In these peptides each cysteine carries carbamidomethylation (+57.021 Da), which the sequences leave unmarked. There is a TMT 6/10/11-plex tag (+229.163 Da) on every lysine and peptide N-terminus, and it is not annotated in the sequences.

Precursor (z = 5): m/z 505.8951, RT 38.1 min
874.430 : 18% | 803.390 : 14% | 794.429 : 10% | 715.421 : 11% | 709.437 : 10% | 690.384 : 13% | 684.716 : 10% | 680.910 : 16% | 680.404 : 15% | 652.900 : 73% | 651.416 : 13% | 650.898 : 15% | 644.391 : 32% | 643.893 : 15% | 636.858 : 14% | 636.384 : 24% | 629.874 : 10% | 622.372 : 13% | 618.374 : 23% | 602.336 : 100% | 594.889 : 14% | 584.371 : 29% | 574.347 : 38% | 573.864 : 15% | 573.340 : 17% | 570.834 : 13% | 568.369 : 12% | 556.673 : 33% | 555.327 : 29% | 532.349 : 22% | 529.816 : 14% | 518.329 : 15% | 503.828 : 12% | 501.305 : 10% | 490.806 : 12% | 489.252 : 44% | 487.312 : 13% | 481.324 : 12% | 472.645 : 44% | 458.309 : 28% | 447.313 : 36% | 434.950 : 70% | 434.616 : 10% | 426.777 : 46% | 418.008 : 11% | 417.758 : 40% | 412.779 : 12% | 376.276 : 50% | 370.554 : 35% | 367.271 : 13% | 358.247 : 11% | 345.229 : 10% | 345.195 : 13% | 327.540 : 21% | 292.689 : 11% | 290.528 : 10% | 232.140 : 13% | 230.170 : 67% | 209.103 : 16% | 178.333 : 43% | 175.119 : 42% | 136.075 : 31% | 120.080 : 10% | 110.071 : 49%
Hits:
1. QKHQEYLN(deam)SILQHAK	90%
2. QKHQEYLNSILQ(deam)HAK	5%
Positional isomers that this scan does not fully resolve.
Modifications: deamidation on N8
Calculated mass: 2524.4370 Da
Precursor error: +0.8 ppm
Marked peaks for the leading candidate: y1+ = 376.276, y2+ = 447.313, y3+ = 584.371, y3++ = 292.689, y8++ = 570.834, b2++ = 358.247, b3++ = 426.777, b4++ = 490.806, b4+++ = 327.540, b5++ = 555.327, b5+++ = 370.554, b6++ = 636.858, b9++ = 794.429, y9-H2O++ = 618.374, Imm-H = 110.071, Imm-Y = 136.075, intact tag = 230.170

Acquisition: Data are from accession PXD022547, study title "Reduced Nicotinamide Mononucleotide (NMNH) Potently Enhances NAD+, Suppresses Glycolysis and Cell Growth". Species sampled: Homo sapiens. Sample details: material: cultured cells. Proteolytic enzyme: trypsin. Spectra were acquired by HCD fragmentation; the instrument was Orbitrap Fusion Lumos.